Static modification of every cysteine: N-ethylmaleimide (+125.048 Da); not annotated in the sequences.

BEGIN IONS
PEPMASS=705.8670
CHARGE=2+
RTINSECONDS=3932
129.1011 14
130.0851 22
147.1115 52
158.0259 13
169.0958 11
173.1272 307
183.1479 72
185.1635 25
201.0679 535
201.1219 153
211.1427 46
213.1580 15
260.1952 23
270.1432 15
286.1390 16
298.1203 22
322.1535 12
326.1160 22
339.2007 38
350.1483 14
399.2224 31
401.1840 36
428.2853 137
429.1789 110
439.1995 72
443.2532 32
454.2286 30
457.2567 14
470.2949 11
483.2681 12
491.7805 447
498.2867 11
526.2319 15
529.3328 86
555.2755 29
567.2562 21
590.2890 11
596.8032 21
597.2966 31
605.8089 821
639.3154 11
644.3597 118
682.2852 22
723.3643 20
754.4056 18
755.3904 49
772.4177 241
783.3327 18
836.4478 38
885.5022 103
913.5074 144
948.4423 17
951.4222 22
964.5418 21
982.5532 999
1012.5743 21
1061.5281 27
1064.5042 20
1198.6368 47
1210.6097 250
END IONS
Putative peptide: SLCPIQDTPAIK
Chance of being right: 0.99
Chemical formula: C62H103N15O20S | Calculated monoisotopic mass: 1409.7225 Da | Measured neutral mass: 1409.719 Da | Order not shown by the fragments: S1-L2, P9-A10
Matched peaks:
  147.1115 y1
  260.1952 y2
  428.2853 y4
  529.3328 y5
  644.3597 y6
  772.4177 y7
  885.5022 y8
  443.2532 y8++
  982.5532 y9
  491.7805 y9++
  1210.6097 y10
  605.8089 y10++
  201.1219 b2
  429.1789 b3
  526.2319 b4
  639.3154 b5
  129.1011 y1-H2O
  130.0851 y1-NH3
  754.4056 y7-H2O
  755.3904 y7-NH3
  964.5418 y9-H2O
  483.2681 y9-NH3++
  596.8032 y10-H2O++
  597.2966 y10-NH3++
  173.1272 a2
  401.1840 a3
  169.0958 PA internal
  183.1479 PI-CO internal
  211.1427 PI internal
  270.1432 TPA internal
  298.1203 CP-CO internal
  326.1160 CP internal
  339.2007 PIQ internal
  439.1995 LCP internal
  454.2286 PIQD internal
  555.2755 PIQDT internal
  567.2562 CPIQ internal
Likely co-fragmented peptide: VIGEVPILASEQR/2 at m/z 705.90, with b2 213.1580, b4 399.2224, y5 590.2890, y8 913.5074, y9 1012.5743, y11 1198.6368

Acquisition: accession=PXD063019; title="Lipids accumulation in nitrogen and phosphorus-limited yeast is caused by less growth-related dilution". Species in the dataset: Yarrowia lipolytica and Rhodotorula toruloides. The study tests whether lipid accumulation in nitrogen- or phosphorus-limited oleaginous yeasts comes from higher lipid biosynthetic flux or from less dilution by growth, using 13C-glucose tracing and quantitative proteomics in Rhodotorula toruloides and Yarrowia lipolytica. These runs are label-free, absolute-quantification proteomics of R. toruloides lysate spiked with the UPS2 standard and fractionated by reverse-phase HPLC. Experimental condition: strain: IFO0880; material: cells; method: label-free data-dependent acquisition, Orbitrap Fusion Lumos. enzyme=trypsin. Dissociation method: HCD.